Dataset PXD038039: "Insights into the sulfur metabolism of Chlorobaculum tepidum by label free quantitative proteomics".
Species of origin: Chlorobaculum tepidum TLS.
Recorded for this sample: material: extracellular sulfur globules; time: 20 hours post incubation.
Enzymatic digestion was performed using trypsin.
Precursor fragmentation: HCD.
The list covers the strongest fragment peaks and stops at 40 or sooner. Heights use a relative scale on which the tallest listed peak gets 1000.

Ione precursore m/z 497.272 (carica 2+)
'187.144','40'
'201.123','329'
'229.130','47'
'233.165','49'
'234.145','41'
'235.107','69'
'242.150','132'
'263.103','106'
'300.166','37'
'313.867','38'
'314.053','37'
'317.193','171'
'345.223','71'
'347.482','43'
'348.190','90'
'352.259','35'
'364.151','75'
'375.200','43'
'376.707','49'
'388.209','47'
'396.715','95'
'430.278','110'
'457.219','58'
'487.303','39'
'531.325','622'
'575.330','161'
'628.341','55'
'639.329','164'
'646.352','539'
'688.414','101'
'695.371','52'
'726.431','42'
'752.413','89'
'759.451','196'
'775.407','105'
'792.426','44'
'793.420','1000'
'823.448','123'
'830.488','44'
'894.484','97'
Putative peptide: SLFDTLAAR (confidence 0.99)
Modified residues: none
Intensity explained: 64%
Bonds covered: 5 of 8
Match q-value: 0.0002
From protein: Methylase, putative (CT0964, Q8KDT0)
Protein positions: 31-39
Precursor neutral mass: 992.529 Da
Marked peaks:
317.193  y3 +AAR
430.278  y4 +L
531.325  y5 +T
646.352  y6 +D
793.420  y7 +F
201.123  b2 +SL
348.190  b3 +F
229.130  y2-NH3
300.166  y3-NH3
628.341  y6-H2O
775.407  y7-H2O
388.209  y7-H2O²⁺
235.107  internal FD-CO
263.103  internal FD
364.151  internal FDT